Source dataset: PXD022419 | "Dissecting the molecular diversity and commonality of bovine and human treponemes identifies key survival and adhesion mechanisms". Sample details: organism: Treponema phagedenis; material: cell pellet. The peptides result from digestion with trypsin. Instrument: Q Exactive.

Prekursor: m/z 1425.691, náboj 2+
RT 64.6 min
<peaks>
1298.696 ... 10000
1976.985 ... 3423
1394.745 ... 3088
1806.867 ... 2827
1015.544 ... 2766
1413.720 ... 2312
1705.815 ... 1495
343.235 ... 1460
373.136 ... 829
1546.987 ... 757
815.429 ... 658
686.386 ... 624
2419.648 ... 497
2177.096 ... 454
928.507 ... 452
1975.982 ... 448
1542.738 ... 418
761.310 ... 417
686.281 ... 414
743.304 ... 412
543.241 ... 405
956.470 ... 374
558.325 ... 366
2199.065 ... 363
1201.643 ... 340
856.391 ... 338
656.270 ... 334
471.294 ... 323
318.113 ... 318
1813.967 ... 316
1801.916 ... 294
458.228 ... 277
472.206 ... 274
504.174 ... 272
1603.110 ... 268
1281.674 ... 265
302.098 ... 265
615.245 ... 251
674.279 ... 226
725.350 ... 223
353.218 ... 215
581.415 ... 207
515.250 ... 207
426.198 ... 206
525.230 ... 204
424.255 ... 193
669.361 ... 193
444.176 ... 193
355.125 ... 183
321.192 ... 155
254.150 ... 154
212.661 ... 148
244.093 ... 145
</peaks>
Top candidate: AVADGEMSIGLTYEDPSVSLEQSGAPVK (prob. 0.99)
Modified residues: none
Intensity explained: 77%
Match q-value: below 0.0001
Protein: ABC transporter, solute-binding protein (FUT82_08720, A0A0B7GSH4)
Residues: 211-238
Order not shown by the fragments: A1-E6, G10-L11, Y13-E14, S17-V18, G24-A25, P26-K28
Fragment ions:
ion	m/z
ADG internal	244.093
DGE internal	302.098
GEM internal	318.113
y3	343.235
ADGE internal	373.136
SLEQ internal	458.228
y5	471.294
a6	515.250
b6-H2O	525.230
b6	543.241
y6	558.325
b7-H2O	656.270
y7-NH3	669.361
b7	674.279
y7	686.386
b8-H2O	743.304
b8	761.310
y8	815.429
b9-H2O	856.391
y9	928.507
y10	1015.544
y12	1201.643
y13-NH3	1281.674
y13	1298.696
y14	1413.720
y16	1705.815
y17	1806.867
y19	1976.985
y21	2177.096